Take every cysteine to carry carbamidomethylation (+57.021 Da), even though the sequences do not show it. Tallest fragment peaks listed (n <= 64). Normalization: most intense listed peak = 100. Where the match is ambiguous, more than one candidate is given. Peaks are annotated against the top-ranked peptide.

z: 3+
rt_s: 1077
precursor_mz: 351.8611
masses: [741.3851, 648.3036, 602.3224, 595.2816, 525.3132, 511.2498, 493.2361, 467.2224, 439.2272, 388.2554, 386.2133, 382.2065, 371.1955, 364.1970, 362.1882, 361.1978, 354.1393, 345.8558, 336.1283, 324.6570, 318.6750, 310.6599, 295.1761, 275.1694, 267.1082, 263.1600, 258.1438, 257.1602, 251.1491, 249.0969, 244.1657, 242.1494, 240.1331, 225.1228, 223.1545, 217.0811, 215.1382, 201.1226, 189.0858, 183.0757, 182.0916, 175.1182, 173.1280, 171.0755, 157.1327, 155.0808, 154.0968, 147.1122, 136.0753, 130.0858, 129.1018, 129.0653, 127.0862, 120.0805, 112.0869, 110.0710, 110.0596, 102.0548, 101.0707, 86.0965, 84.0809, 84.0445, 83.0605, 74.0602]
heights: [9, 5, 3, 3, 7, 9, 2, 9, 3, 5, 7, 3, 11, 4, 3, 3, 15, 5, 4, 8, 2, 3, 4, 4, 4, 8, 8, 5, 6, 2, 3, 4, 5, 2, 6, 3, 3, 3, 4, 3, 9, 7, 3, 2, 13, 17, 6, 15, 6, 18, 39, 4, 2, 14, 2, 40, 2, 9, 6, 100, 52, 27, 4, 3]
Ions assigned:
- y1, 147.1122
- y1^2, 74.0602
- y2, 275.1694
- y3, 388.2554
- y4, 525.3132
- y4^2, 263.1600
- y6, 741.3851
- y6^2, 371.1955
- y1-18, 129.1018
- y1-17, 130.0858
- y2-18, 257.1602
- y2-17, 258.1438
- y5-18^2, 318.6750
- y6-18^2, 362.1882
- b2-18, 182.0916
- b2-17, 183.0757
- b3-18, 295.1761
- b4-18, 382.2065
- b5-18, 511.2498
- b6-18, 648.3036
- b6-18^2, 324.6570
- a1, 101.0707
- parent-18^3, 345.8558
- internal IS-28, 173.1280
- internal SE-28, 189.0858
- internal IS, 201.1226
- internal SE, 217.0811
- internal HI-28, 223.1545
- internal IQ, 242.1494
- internal EH-18, 249.0969
- internal HI, 251.1491
- internal EH, 267.1082
- internal SEH-18, 336.1283
- internal SEH, 354.1393
- internal ISEH, 467.2224
- E-18 immonium, 84.0445
- K-17 immonium, 84.0809
- L/I immonium, 86.0965
- E immonium, 102.0548
- H immonium, 110.0710
Sequence: QAISEHIQK (almost certain, 99%)
PTMs: none | Formula: C45H76N14O15 | Precursor mass error: +0.0 ppm | Cleavages seen: 5 of 8 | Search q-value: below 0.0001 | Protein's organism: Mytilus edulis | Measured neutral mass: 1052.561 Da

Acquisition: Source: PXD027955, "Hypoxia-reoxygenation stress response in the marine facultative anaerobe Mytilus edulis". Taxon: Mytilus edulis. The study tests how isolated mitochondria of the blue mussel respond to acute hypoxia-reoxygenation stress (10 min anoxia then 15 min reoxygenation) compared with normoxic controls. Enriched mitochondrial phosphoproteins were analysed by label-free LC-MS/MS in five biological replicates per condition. Sample conditions: material: digestive gland mitochondria; extract: phosphoprotein enrichment; treatment: hypoxia-reoxygenation (10 min anoxia, 15 min reoxygenation). The digesting enzyme was trypsin. Spectra from Q Exactive.